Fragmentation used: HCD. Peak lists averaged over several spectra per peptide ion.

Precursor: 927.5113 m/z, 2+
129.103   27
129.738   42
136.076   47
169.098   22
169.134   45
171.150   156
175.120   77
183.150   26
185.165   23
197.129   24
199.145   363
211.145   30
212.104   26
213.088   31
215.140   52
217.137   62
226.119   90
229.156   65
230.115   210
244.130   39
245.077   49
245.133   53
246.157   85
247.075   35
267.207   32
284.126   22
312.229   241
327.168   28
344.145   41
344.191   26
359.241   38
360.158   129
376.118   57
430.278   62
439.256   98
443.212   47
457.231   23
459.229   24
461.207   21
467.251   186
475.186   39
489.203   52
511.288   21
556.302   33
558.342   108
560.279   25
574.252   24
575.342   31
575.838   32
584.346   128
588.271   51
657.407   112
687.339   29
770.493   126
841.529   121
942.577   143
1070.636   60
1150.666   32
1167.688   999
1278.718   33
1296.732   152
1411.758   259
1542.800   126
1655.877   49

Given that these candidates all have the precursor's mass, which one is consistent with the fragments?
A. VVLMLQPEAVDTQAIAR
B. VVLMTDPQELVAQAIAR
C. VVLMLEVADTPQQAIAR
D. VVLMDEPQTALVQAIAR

D - VVLMDEPQTALVQAIAR. b and y ions matched in the spectrum: 11 for A, 12 for B, 11 for C and 18 for D.

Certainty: 99%
Fragment assignments: [(175.120, "y1"), (246.157, "y2"), (359.241, "y3"), (430.278, "y4"), (558.342, "y5"), (657.407, "y6"), (770.493, "y7"), (841.529, "y8"), (942.577, "y9"), (1070.636, "y10"), (1167.688, "y11"), (584.346, "y11++"), (1411.758, "y13"), (1542.800, "y14"), (1655.877, "y15"), (199.145, "b2"), (312.229, "b3"), (687.339, "b6"), (1150.666, "y11-NH3"), (575.342, "y11-H2O++"), (575.838, "y11-NH3++"), (171.150, "a2"), (212.104, "internal QT-H2O"), (217.137, "internal LM-CO"), (226.119, "internal PQ"), (230.115, "internal QT"), (245.077, "internal DE"), (245.133, "internal LM"), (247.075, "internal MD"), (327.168, "internal PQT"), (360.158, "internal LMD"), (376.118, "internal MDE"), (459.229, "internal VLMD"), (489.203, "internal LMDE"), (511.288, "internal PQTAL")]